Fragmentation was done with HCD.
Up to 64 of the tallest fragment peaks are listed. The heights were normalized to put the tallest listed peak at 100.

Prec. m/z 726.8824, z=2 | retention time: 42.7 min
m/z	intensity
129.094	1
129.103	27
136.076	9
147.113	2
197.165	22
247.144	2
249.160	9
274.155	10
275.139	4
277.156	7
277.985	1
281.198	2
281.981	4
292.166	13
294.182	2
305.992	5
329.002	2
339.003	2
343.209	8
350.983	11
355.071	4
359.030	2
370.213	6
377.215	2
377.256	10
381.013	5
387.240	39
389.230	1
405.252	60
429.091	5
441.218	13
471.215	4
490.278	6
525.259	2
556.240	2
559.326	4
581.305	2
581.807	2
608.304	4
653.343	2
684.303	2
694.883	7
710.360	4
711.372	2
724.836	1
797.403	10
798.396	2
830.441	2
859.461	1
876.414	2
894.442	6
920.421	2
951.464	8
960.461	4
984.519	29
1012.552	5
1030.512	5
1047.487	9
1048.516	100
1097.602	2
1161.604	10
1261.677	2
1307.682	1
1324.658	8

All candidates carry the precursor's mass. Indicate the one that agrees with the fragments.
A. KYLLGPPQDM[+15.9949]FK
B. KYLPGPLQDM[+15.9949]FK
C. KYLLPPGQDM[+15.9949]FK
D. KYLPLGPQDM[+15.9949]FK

B. Matched b and y ions per candidate: 12 for A, 15 for B, 12 for C and 13 for D.

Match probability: 99%
Assignments: 129.103: y1-H2O, 136.076: Y immonium, 147.113: y1, 274.155: b2-H2O, 275.139: b2-NH3, 277.156: y2-NH3, 292.166: b2, 294.182: y2, 377.256: a3, 387.240: b3-H2O, 405.252: b3, 441.218: y3, 556.240: y4, 559.326: b5, 581.305: y10^2, 581.807: y10^2+i, 608.304: int(PGPLQD), 684.303: y5, 694.883: precursor-CH4SO^2, 830.441: y7-CH4SO, 894.442: y7, 951.464: y8, 984.519: y9-CH4SO, 1012.552: b9, 1030.512: y9-H2O, 1048.516: y9, 1097.602: y10-CH4SO, 1161.604: y10, 1324.658: y11